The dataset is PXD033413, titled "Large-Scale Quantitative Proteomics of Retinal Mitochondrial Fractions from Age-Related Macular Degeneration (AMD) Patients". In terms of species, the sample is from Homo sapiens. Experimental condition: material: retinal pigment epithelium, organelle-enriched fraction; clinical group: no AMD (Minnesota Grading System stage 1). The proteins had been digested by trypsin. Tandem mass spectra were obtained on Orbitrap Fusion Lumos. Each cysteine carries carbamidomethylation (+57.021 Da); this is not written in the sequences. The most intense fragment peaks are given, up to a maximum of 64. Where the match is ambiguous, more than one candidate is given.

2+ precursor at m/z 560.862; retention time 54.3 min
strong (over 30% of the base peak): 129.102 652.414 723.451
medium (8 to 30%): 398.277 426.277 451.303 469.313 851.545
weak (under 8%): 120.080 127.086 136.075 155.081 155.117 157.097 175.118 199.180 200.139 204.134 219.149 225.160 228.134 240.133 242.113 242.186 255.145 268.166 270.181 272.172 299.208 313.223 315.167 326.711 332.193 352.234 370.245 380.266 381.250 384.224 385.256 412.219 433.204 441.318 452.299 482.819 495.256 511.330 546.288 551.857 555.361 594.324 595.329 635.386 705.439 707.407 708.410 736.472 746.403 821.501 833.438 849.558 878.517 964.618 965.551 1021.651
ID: VGLKAPGIIPR
Estimated probability: 99%
Chemical formula: C52H93N15O12; Calculated mass: 1119.7128 Da; Share of listed intensity explained: 82%; Bonds covered: 9 of 10; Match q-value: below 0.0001; Taxon: Homo sapiens; Measured neutral mass: 1119.709 Da
Peak identities: 129.102 = a2, 157.097 = b2, 175.118 = y1, 200.139 = int. KA, 242.186 = a3, 255.145 = y2-NH3, 268.166 = int. PGI, 270.181 = b3, 272.172 = y2, 299.208 = int. GLK, 313.223 = int. LKA, 326.711 = y6^2, 370.245 = int. GLKA, 380.266 = b4-H2O, 381.250 = b4-NH3, 385.256 = y3, 398.277 = b4, 426.277 = y8^2, 441.318 = a5, 451.303 = b5-H2O, 469.313 = b5, 482.819 = y9^2, 511.330 = y10^2, 551.857 = precursor-H2O^2, 555.361 = y5, 635.386 = y6-NH3, 652.414 = y6, 723.451 = y7, 736.472 = b8, 849.558 = b9, 851.545 = y8, 1021.651 = y10
Likely also present: GPSGLLVYQGK (2+, m/z 559.81): 155.081 = b2, 204.134 = y2, 242.113 = b3, 332.193 = y3, 412.219 = b5, 495.256 = y4, 594.324 = y5, 707.407 = y6